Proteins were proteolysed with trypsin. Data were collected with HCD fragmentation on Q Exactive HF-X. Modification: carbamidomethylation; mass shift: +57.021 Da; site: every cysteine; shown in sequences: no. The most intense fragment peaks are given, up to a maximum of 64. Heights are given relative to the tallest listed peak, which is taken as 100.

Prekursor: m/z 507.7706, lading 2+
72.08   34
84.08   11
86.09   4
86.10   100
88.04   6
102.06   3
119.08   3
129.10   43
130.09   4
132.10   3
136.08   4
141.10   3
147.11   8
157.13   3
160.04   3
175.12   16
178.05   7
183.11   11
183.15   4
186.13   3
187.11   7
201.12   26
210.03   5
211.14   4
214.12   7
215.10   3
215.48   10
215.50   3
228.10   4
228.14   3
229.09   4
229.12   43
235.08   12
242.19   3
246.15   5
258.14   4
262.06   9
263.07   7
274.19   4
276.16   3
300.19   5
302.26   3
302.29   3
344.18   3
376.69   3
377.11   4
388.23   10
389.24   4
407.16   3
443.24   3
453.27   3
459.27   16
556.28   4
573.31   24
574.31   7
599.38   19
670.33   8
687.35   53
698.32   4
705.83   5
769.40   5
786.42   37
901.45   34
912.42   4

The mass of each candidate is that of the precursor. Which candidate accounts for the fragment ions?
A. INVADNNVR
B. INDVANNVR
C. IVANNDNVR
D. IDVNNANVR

The answer is IDVNNANVR, option D. Count the b and y ions that match: 5 for A, 6 for B, 4 for C and 10 for D.

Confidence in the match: almost certain, 99%
Fragment assignments: imm(V) = 72.08, imm(L/I) = 86.10, imm(D) = 88.04, y1 = 175.12, internal VN-CO = 186.13, internal DV-CO = 187.11, a2 = 201.12, internal VN = 214.12, internal DV = 215.10, internal NN = 229.09, b2 = 229.12, y2 = 274.19, a3 = 300.19, y6++ = 344.18, y3 = 388.23, y4 = 459.27, y5 = 573.31, y6-NH3 = 670.33, y6 = 687.35, y7-NH3 = 769.40, y7 = 786.42, y8 = 901.45